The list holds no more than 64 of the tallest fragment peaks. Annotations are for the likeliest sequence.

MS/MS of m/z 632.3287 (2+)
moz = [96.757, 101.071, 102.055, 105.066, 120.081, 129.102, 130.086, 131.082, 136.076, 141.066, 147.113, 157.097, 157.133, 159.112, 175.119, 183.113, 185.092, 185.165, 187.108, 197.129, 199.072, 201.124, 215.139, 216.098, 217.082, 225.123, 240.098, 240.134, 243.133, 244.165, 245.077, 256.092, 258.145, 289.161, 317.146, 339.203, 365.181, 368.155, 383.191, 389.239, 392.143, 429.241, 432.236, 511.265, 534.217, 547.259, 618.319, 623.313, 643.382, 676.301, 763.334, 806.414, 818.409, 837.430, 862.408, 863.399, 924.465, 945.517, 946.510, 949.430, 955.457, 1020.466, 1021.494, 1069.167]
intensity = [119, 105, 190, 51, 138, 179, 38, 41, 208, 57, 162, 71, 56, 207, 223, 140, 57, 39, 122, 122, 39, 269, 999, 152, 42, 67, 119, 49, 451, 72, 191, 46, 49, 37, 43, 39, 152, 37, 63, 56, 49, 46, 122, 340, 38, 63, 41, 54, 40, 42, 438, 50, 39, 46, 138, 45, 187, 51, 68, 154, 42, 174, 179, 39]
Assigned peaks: 147.113 -> y1 +K, 389.239 -> y3 +LE, 837.430 -> y7, 924.465 -> y8 +S, 511.265 -> y9^2 +P, 243.133 -> b2 +IE, 129.102 -> y1-H2O, 130.086 -> y1-NH3, 258.145 -> y2-H2O, 225.123 -> b2-H2O, 215.139 -> a2, 534.217 -> internal PSDAY, 102.055 -> imm(E), 136.076 -> imm(Y)
Top hit: IEPSDAYVLEK
Match confidence: 98%
Calculated mass: 1262.6394 Da
Bond coverage: 5 of 10
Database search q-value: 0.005
Order not fixed by the main ion series: I1-E2, D5-V8, L9-E10

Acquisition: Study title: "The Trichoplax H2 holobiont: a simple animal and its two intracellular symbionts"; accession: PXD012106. Sample source (organism): Trichoplax sp. H2. The sample: material: whole animals. For digestion, trypsin was used. The fragmentation method was HCD, and the measurements were made on Q Exactive.